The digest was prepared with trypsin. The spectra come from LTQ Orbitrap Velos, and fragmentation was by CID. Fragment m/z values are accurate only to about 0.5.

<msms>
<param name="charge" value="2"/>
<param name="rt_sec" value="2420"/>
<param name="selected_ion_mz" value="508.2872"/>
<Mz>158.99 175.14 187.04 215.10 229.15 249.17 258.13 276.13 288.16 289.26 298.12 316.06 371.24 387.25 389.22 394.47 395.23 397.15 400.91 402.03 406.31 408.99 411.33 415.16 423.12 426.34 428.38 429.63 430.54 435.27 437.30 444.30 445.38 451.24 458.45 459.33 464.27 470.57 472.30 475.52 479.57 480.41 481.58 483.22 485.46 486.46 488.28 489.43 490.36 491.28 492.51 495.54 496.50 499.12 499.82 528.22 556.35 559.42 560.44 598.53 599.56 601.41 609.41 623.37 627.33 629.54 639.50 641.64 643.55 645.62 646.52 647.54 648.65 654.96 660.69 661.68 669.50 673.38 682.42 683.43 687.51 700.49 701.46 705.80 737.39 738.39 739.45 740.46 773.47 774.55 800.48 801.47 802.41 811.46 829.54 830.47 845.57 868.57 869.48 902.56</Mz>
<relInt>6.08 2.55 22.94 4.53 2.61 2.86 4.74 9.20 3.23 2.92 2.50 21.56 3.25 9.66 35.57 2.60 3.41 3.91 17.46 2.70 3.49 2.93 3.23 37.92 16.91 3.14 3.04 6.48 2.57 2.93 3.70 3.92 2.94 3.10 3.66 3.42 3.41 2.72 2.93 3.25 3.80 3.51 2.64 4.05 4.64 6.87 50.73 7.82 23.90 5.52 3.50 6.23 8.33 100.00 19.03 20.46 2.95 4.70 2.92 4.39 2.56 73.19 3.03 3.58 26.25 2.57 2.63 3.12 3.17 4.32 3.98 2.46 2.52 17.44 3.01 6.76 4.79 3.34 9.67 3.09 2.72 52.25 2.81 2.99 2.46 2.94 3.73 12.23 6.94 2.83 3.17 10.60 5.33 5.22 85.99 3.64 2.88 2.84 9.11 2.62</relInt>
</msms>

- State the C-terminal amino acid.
  Lysine, i.e. K.

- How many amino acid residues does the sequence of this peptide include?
  The peptide is 9 residues long.

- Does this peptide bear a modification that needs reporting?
  None to report.

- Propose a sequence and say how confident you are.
  * GEEVLVIEK [0.99]

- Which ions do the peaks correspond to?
  499.12 parent-H2O 2+, 829.54 y7, 601.41 y5, 700.49 y6, 488.28 y4, 415.16 b4, 389.22 y3, 627.33 b6, 187.04 b2, 316.06 b3, 528.22 b5, 740.46 b7, 682.42 y6-H2O, 276.13 y2, 869.48 b8, 489.43 y4 isotope, 811.46 y7-H2O, 258.13 y2-H2O, 397.15 b4-H2O, 830.47 y7 isotope, 371.24 y3-H2O, 288.16 a3, 701.46 y6 isotope, 298.12 b3-H2O

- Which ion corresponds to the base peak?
  The peak at m/z 499.12 comes from parent-H2O 2+, that is, the whole peptide after loss of water.